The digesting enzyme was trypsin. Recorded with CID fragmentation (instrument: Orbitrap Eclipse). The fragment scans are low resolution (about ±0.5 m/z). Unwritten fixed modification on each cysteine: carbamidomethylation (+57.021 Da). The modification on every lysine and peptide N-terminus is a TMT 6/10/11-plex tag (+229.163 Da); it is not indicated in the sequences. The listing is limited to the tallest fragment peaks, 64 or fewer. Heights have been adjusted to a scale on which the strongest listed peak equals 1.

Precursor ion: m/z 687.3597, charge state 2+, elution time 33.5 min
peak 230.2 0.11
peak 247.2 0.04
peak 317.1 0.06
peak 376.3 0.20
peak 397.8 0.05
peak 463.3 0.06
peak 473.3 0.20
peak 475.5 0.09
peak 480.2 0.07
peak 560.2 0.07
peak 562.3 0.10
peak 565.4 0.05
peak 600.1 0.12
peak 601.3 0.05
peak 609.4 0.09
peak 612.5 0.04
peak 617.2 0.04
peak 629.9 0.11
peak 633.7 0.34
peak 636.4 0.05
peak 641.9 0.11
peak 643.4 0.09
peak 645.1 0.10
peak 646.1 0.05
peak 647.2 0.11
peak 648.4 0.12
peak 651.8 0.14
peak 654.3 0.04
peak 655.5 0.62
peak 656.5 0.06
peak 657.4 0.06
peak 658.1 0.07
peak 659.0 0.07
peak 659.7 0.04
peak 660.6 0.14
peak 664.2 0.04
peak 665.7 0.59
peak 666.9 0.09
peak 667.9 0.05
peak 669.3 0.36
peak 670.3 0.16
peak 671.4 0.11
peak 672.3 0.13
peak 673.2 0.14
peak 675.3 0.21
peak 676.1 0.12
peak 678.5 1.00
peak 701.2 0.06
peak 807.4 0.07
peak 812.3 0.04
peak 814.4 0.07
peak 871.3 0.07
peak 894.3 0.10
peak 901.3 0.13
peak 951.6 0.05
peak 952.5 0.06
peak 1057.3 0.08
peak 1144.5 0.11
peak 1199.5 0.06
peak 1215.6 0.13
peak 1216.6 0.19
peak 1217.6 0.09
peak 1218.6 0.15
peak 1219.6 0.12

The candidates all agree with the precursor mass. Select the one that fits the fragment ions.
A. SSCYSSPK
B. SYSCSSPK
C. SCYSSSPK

Best fit: B

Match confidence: 99%
Peak assignments:
parent-H2O²⁺	678.5
y2	473.3
y1	376.3
b6	901.3
y4	647.2
y6	894.3
y7	1057.3
y5	807.4
b5	814.4
y3	560.2
b2	480.2
b1	317.1